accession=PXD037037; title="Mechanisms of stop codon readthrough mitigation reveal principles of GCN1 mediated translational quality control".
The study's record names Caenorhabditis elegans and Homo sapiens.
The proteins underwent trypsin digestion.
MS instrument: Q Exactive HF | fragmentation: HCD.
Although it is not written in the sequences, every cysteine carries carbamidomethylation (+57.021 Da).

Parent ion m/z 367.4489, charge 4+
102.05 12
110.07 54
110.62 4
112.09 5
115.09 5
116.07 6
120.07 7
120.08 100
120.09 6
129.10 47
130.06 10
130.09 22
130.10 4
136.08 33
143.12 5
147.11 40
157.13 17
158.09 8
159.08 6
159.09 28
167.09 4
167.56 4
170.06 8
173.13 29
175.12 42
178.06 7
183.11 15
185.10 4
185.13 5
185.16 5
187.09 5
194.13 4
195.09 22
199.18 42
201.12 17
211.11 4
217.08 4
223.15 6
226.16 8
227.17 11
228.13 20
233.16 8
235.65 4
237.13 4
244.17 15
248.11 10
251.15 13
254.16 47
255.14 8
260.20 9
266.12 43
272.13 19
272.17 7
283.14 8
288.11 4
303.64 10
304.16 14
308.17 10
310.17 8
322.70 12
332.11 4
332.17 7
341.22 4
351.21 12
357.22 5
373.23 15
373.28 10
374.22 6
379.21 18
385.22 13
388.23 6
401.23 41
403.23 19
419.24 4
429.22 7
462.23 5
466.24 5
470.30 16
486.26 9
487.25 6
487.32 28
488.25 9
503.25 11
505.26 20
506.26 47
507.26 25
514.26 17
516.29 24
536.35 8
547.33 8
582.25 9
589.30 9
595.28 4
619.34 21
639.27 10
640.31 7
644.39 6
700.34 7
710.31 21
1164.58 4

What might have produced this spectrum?
  LAGHLSEDPRFPK (prob. 0.99)

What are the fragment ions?
m/z 102.05: E immonium
m/z 110.07: H immonium
m/z 112.09: R-NH3 immonium
m/z 120.08: F immonium
m/z 129.10: y1-H2O
m/z 130.09: y1-NH3
m/z 147.11: y1
m/z 157.13: a2
m/z 185.13: b2
m/z 226.16: y2-H2O
m/z 244.17: y2
m/z 266.12: internal-AGH
m/z 308.17: internal-GHL
m/z 322.70: y5 2+
m/z 332.11: internal-SED
m/z 351.21: a4
m/z 379.21: b4
m/z 401.23: internal-PRF
m/z 488.25: y8 2+
m/z 547.33: y4
m/z 644.39: y5

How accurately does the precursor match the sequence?
The error is -0.9 ppm relative to the theoretical m/z of 367.4492.

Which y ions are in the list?
y1, y2, y4, y5 and y8.

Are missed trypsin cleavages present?
Missed cleavage count: 1; located after R10.

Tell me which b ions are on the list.
b2 and b4.